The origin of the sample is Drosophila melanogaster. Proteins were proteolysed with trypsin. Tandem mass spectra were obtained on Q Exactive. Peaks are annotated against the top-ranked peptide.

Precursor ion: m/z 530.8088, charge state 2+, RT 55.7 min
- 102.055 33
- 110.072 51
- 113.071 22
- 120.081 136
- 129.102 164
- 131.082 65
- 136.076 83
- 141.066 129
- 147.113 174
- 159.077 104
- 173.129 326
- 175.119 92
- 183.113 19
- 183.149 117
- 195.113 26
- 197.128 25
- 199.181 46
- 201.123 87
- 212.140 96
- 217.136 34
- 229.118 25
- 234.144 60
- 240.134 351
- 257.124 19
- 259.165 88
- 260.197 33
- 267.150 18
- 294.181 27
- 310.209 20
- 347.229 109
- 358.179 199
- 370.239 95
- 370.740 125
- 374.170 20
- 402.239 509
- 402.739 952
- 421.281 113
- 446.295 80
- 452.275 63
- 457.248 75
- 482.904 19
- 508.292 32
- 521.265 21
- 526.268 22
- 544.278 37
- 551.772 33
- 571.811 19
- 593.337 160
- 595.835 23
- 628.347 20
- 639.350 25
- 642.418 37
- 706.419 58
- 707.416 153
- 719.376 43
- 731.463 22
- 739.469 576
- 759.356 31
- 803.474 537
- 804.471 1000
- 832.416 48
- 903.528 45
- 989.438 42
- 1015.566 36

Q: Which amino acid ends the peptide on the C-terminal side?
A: Lysine, symbol K.

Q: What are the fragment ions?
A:
147.113	y1
260.197	y2
347.229	y3
446.295	y4
593.337	y5
706.419	y6
803.474	y7
402.239	y7^2
159.077	b2
129.102	y1-H2O
642.418	y6-CH4SO
739.469	y7-CH4SO
370.239	y7-CH4SO^2
141.066	b2-H2O
240.134	b3-H2O
131.082	a2
358.179	int(PLM[Oxidation])
457.248	int(VPLM[Oxidation])
544.278	int(PLM[Oxidation]VS)

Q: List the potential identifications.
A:
1) GTVPLM[Oxidation]VSLK - confident

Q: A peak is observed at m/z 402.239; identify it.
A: m/z 402.239 is assigned as y7^2, that is, the last 7 residues (PLMVSLK), charge 2+.